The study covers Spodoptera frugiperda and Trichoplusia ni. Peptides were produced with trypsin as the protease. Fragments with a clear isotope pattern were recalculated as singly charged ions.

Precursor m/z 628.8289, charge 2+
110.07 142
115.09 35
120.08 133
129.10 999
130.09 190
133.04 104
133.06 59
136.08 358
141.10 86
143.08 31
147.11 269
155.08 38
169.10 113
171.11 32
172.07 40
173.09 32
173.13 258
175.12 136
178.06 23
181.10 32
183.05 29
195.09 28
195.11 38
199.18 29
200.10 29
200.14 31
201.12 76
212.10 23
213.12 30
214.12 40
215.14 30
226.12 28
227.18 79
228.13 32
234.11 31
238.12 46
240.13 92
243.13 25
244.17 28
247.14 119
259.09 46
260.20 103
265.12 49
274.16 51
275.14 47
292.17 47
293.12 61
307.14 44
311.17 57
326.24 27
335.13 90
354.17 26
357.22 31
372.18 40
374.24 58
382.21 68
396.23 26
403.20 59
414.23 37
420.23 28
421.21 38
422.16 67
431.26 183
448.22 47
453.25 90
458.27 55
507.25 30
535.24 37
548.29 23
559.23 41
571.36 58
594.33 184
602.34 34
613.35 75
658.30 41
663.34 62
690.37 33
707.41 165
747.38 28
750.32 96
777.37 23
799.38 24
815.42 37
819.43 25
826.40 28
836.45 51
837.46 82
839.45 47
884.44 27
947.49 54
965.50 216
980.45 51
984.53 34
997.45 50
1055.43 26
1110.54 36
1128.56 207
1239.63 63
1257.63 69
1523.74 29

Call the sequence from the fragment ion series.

The precursor has m/z 628.8289 and charge 2+, which gives a neutral mass of 1255.643 Da.

Here is the y series, read from the C-terminus and starting from water plus a proton (19.018):
y1 147.11: +128.09 = K
y2 260.20: +113.09 = L/I
y3 374.24: +114.04 = N
y4 431.26: +57.02 = G
y5 594.33: +163.07 = Y
y6 707.41: +113.08 = L/I
y7 836.45: +129.04 = E
y8 965.50: +129.05 = E
y9 1128.56: +163.06 = Y
Step from the final y ion to the whole peptide (MH+): 128.09 = K

b series, read from the N-terminus, starting from a proton (1.007):
b2 292.17: +291.16 = a mass that would fit K + Y
b3 421.21: +129.04 = E
b5 663.34: +242.13 = a mass that would fit E + L/I, or K + N
b6 826.40: +163.06 = Y
b8 997.45: +171.05 = a mass that would fit G + N
b9 1110.54: +113.09 = L/I
Whole peptide (MH+, less water) minus the last b ion: 128.10 = K

The spectrum is assigned to KYEELYGNLK, calculated mass 1255.645 Da. These steps cannot tell L from I.

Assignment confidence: 99%
Assignments: [(129.10, "y1-H2O+"), (130.09, "y1-NH3+"), (136.08, "imm. Y"), (147.11, "y1+"), (260.20, "y2+"), (274.16, "b2-H2O+"), (275.14, "b2-NH3+"), (292.17, "b2+"), (335.13, "internal YGN"), (354.17, "internal EEL-H2O"), (357.22, "y3-NH3+"), (372.18, "internal EEL"), (374.24, "y3+"), (403.20, "b3-H2O+"), (414.23, "y4-NH3+"), (421.21, "b3+"), (422.16, "internal YEE"), (431.26, "y4+"), (448.22, "internal LYGN"), (535.24, "internal YEEL"), (594.33, "y5+"), (663.34, "b5+"), (707.41, "y6+"), (819.43, "y7-NH3+"), (826.40, "b6+"), (836.45, "y7+"), (947.49, "y8-H2O+"), (965.50, "y8+"), (980.45, "b8-NH3+"), (997.45, "b8+"), (1110.54, "b9+"), (1128.56, "y9+")]